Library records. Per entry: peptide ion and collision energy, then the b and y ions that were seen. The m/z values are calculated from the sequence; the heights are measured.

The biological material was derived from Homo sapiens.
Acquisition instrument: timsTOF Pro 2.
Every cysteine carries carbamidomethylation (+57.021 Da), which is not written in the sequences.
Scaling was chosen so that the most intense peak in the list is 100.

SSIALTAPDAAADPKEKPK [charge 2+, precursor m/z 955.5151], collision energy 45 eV
359.19 52 b(4)
573.32 79 b(6)
644.36 55 b(7)
726.45 100 y(6)
912.51 14 y(8)
983.55 53 y(9)
998.52 24 b(11)
1054.59 7 y(10)
1266.67 66 y(12)
1337.71 39 y(13)
1438.75 13 y(14)
1551.84 15 y(15)

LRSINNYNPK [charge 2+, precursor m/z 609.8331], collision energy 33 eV
244.17 52 y(2)
357.22 64 b(3)
584.35 40 b(5)
698.39 67 b(6)
749.36 27 y(6)
861.46 32 b(7)
862.44 43 y(7)
949.47 39 y(8)
975.50 100 b(8)

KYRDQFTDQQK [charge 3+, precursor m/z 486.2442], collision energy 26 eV
275.17 79 y(2)
346.18 44 b(5)²⁺
419.71 100 b(6)²⁺
447.72 56 y(7)²⁺
470.24 57 b(7)²⁺
518.26 86 y(4)
527.75 64 b(8)²⁺
563.29 49 b(4)
583.28 75 y(9)²⁺
591.78 82 b(9)²⁺
619.30 20 y(5)
655.81 59 b(10)²⁺
664.82 89 y(10)²⁺
691.35 48 b(5)
766.37 75 y(6)
838.42 38 b(6)
894.43 30 y(7)
939.47 24 b(7)
1054.50 24 b(8)

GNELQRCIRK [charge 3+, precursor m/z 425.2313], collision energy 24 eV
303.21 57 y(2)
366.72 31 y(5)²⁺
416.30 86 y(3)
430.75 71 y(6)²⁺
487.29 56 y(7)²⁺
542.26 52 b(5)
551.81 100 y(8)²⁺
564.29 36 b(9)²⁺
576.33 27 y(4)
608.83 76 y(9)²⁺

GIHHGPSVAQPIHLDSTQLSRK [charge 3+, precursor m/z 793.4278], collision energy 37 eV
308.17 31 b(3)
445.23 38 b(4)
492.75 69 b(10)²⁺
502.25 52 b(5)
592.82 100 y(10)²⁺
597.82 68 b(12)²⁺
631.39 45 y(5)
666.35 58 b(13)²⁺
686.34 16 b(7)
697.89 69 y(12)²⁺
722.89 70 b(14)²⁺
797.44 52 y(14)²⁺
819.47 68 y(7)
856.44 27 b(9)
934.50 44 y(8)
938.48 46 b(18)²⁺
939.02 72 y(17)²⁺
967.53 15 y(18)²⁺
984.50 48 b(10)
1036.06 28 y(19)²⁺
1047.58 12 y(9)
1184.64 36 y(10)
1194.64 30 b(12)
1297.72 14 y(11)

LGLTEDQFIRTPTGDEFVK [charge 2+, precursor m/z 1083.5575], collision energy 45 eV
393.25 86 y(3)
514.29 95 b(5)
522.29 87 y(4)
629.31 67 b(6)
694.34 91 y(6)
892.44 100 y(8)
1149.59 71 y(10)
1472.77 82 b(13)

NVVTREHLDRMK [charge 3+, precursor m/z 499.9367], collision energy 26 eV
214.12 26 b(2)
418.72 24 b(7)²⁺
434.25 24 y(3)
464.74 2 y(7)²⁺
532.78 19 b(9)²⁺
542.79 24 y(8)²⁺
549.28 27 y(4)
593.31 50 y(9)²⁺
642.85 100 y(10)²⁺
662.37 38 y(5)
692.38 11 y(11)²⁺
699.38 19 b(6)
836.44 2 b(7)
928.47 14 y(7)

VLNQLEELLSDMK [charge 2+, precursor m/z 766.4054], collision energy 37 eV
213.16 100 b(2)
480.21 95 y(4)
593.30 54 y(5)
835.42 41 y(7)
939.51 57 b(8)
964.47 80 y(8)
1077.55 71 y(9)
1139.63 45 b(10)
1205.61 41 y(10)

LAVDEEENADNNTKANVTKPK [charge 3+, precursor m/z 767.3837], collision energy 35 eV
399.22 57 b(4)
473.31 66 y(4)
493.80 74 y(9)²⁺
572.38 48 y(5)
607.85 41 y(11)²⁺
657.31 51 b(6)
665.36 65 y(12)²⁺
686.42 33 y(6)
700.88 38 y(13)²⁺
757.90 49 y(14)²⁺
886.94 33 y(16)²⁺
971.43 46 b(9)
1008.98 100 y(18)²⁺
1058.51 47 y(19)²⁺
1094.03 15 y(20)²⁺
1314.54 13 b(12)

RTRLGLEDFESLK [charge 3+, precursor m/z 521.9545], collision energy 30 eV
260.20 45 y(2)
347.23 67 y(3)
349.23 51 b(6)²⁺
471.26 88 b(8)²⁺
476.27 64 y(4)
544.80 66 b(9)²⁺
609.32 24 b(10)²⁺
623.34 53 y(5)
652.83 100 b(11)²⁺
653.85 49 y(11)²⁺
704.38 54 y(12)²⁺
709.38 84 b(12)²⁺
738.37 27 y(6)
1037.52 6 y(9)